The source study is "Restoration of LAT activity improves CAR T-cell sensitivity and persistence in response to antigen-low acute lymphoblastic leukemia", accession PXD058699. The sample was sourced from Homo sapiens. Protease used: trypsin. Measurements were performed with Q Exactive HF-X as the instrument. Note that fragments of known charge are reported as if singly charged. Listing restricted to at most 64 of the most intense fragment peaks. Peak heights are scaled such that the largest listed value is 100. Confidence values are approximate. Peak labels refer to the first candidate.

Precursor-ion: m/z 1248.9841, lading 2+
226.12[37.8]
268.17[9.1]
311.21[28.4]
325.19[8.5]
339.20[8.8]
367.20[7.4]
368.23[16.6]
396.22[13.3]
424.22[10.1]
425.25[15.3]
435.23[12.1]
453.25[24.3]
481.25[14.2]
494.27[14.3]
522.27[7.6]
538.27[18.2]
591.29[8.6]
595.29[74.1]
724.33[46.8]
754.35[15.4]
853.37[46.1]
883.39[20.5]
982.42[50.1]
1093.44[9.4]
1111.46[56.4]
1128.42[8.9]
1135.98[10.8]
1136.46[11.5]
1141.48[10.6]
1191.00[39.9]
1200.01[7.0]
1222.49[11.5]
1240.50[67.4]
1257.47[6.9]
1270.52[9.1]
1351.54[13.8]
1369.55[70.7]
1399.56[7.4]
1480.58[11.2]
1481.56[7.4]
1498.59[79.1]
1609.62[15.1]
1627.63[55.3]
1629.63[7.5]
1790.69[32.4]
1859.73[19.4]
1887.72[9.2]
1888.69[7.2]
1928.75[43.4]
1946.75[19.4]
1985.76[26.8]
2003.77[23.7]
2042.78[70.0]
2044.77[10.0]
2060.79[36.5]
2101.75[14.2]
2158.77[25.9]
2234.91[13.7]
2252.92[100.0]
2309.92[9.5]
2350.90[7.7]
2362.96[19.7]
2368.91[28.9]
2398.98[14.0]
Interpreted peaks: {"367.20": "y_3+", "424.22": "y_4+", "481.25": "y_5+", "538.27": "y_6+", "595.29": "y_7+", "724.33": "y_8+", "853.37": "y_9+", "982.42": "y_10+", "1111.46": "y_11+", "1240.50": "y_12+", "1369.55": "y_13+", "1498.59": "y_14+", "1627.63": "y_15+", "1790.69": "y_16+", "2101.75": "y_19+", "2158.77": "y_20+", "2368.91": "y_22+", "226.12": "b_3+", "339.20": "b_4+", "396.22": "b_5+", "453.25": "b_6+", "1128.42": "b_11+", "1257.47": "b_12+", "1093.44": "y_11-H2O+", "1222.49": "y_12-H2O+", "1351.54": "y_13-H2O+", "1480.58": "y_14-H2O+", "1481.56": "y_14-NH3+", "1609.62": "y_15-H2O+", "1859.73": "y_17-H3PO4+", "1946.75": "y_18-H3PO4+", "2003.77": "y_19-H3PO4+", "2060.79": "y_20-H3PO4+", "2350.90": "y_22-H2O+", "1135.98": "y_22-H3PO4++", "435.23": "b_6-H2O+", "522.27": "b_7-H2O+", "311.21": "a_4+", "368.23": "a_5+", "425.25": "a_6+", "268.17": "int GPL", "325.19": "int GPLG"}
Peptide candidates:
1. AGPLGGSS(ph)YEEEEEEEEGGGGGER(+6) (75%)
2. AGPLGGS(ph)SYEEEEEEEEGGGGGER(+6) (25%)
These differ only in where the modification sits.
Organism: Homo sapiens
Observed mass: 2495.954 Da